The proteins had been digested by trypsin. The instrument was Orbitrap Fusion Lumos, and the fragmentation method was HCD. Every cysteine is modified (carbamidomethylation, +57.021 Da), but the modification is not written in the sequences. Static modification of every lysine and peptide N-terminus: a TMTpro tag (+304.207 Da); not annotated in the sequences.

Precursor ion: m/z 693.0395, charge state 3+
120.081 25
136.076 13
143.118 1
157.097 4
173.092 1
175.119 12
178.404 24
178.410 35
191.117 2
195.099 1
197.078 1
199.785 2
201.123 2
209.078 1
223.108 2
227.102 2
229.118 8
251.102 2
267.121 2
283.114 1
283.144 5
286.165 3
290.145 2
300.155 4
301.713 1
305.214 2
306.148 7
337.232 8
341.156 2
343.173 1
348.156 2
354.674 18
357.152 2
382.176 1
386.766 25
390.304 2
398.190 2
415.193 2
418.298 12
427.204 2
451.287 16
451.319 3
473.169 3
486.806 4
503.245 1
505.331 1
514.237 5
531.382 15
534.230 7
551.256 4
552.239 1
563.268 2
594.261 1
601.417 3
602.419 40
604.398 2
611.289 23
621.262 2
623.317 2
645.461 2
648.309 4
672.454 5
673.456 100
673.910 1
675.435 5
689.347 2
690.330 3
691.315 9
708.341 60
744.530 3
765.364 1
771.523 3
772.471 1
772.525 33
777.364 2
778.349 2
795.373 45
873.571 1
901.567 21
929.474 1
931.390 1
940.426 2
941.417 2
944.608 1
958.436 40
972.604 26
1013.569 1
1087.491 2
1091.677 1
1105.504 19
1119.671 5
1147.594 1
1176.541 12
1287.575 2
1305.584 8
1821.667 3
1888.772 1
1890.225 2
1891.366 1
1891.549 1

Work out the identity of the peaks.
120.081  F immonium
136.076  Y immonium
175.119  y1
201.123  int VE-CO
223.108  int YS-CO
229.118  int VE
251.102  int YS
290.145  y2
300.155  int AVE
305.214  whole tag
306.148  y5^2
348.156  int EAF
354.674  y6^2
382.176  int AFY
390.304  a1
398.190  y7^2
418.298  b1
427.204  y3
514.237  y4
531.382  b2
534.230  int PPSHD
594.261  y5-NH3
602.419  b3
611.289  y5
645.461  a4
673.456  b4
690.330  y6-H2O
691.315  y6-NH3
708.341  y6
744.530  a5
772.525  b5
777.364  y7-H2O
778.349  y7-NH3
795.373  y7
873.571  a6
901.567  b6
940.426  y8-H2O
941.417  y8-NH3
944.608  a7
958.436  y8
972.604  b7
1087.491  y9-H2O
1091.677  a8
1105.504  y9
1119.671  b8
1176.541  y10
1287.575  y11-H2O
1305.584  y11

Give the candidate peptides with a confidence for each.
LLAAVEAFYSPPSHDR, 0.99

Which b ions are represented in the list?
b1, b2, b3, b4, b5, b6, b7 and b8.

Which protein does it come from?
Calcium homeostasis endoplasmic reticulum protein (CHERP, Q8IWX8), residues 686 to 701.

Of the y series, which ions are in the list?
y1, y2, y3, y4, y5, y6, y7, y8, y9, y10 and y11.